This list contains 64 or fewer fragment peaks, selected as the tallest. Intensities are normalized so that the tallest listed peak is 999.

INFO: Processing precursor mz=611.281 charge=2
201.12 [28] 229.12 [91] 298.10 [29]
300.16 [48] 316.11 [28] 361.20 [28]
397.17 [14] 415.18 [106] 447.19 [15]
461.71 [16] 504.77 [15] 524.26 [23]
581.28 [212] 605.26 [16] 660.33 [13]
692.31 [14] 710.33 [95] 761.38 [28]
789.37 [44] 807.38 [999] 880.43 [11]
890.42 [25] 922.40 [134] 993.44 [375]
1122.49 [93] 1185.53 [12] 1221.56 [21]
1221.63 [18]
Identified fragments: y2 +WR = 361.20; y3 +Y = 524.26; y4 +G = 581.28; y5 +E = 710.33; y6 +P = 807.38; y7 +D = 922.40; y7^2 = 461.71; y8 +A = 993.44; y9 +E = 1122.49; b2 +VE = 229.12; b3 +A = 300.16; b4 +D = 415.18; y5-H2O = 692.31; y6-H2O = 789.37; b4-H2O = 397.17; a2 = 201.12; precursor = 1221.56; EAD-H2O internal = 298.10; EAD internal = 316.11; PEGY internal = 447.19
Top hit: VEADPEGYWR
Confidence in the match: very strong
Modifications: none | Elemental formula: C55H76N14O18 | Theoretical neutral mass: 1220.5462 Da | Source protein: Acetyl-coenzyme A synthetase (acsA, Q9A2I0) | Residues: 32-41 | Taxon: Caulobacter vibrioides | Observed mass: 1220.547 Da

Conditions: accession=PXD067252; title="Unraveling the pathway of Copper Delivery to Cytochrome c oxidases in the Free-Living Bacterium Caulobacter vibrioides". Sample from Caulobacter vibrioides NA1000. Washed cell pellets lysed by pressure disruption with 0.01% SDS; FASP with DTT/iodoacetamide and overnight trypsin digestion; nanoElute C18 25 cm nano-LC coupled to timsTOF Pro, DDA-PASEF, Mascot search. Conditions of this sample: strain: NA1000; material: whole cells. Protease: trypsin. Recorded on timsTOF Pro.